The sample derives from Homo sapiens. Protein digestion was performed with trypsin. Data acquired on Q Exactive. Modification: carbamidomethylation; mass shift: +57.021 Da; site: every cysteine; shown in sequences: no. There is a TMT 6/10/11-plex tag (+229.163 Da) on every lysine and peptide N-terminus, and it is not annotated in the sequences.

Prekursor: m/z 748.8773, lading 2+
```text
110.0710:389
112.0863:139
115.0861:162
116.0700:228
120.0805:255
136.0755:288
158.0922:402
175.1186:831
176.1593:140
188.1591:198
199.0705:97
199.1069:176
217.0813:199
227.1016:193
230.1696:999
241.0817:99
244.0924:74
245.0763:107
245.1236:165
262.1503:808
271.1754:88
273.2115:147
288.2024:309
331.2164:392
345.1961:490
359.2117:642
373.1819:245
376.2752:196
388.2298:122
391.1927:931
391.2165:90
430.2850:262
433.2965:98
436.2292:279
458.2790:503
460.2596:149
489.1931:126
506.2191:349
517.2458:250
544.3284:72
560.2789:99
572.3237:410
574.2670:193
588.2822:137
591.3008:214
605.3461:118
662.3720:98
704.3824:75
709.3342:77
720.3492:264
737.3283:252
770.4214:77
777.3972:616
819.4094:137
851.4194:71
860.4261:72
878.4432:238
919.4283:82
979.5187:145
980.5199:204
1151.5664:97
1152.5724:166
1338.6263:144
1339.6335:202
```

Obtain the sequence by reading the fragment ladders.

The neutral mass calculated from the precursor m/z 748.8773 and charge 2+ is 1495.740 Da.

y ladder, read from the C-terminal end, beginning with water plus a proton (19.018):
y1 175.1186: +156.1008 = R
y2 262.1503: +87.0317 = S
y3 391.1927: +129.0424 = E
y4 506.2191: +115.0264 = maybe D
y6 720.3492: +214.1301 = a gap, perhaps L/I + T
Subtract the last y ion from the whole peptide (MH+): 776.40 = unidentified residues

b series, read from the N-terminus, starting from a proton (1.007):
b1 359.2117: +358.2044 = E with the terminal +229.16
b2 458.2790: +99.0673 = V
b3 605.3461: +147.0671 = F
b4 662.3720: +57.0259 = G
b5 777.3972: +115.0252 = D
b6 878.4432: +101.0460 = T

From b 878.4432, y 506.2191 and the neutral mass: 113.09 = L/I

Combined: EVFGDTL<115.0264>ESR. These steps give only the mass of each gap. L = Leu or Ile.

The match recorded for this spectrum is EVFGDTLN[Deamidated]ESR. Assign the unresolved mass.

115.0264: N[Deamidated], 115.027 by calculation
The peptide's calculated mass is 1495.736 Da.

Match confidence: 99%
Peak identities: imm. R-NH3 (112.0863), imm. F (120.0805), y1-NH3 (158.0922), y1 (175.1186), int DT-H2O (199.0705), int DT (217.0813), intact tag (230.1696), int N[Deamidated]E (245.0763), y2-NH3 (245.1236), y2 (262.1503), a1 (331.2164), b1 (359.2117), y3-H2O (373.1819), y3 (391.1927), a2 (430.2850), b2 (458.2790), y4-NH3 (489.1931), y4 (506.2191), b3 (605.3461), b4 (662.3720), y6 (720.3492), b5 (777.3972), b6-H2O (860.4261), b6 (878.4432)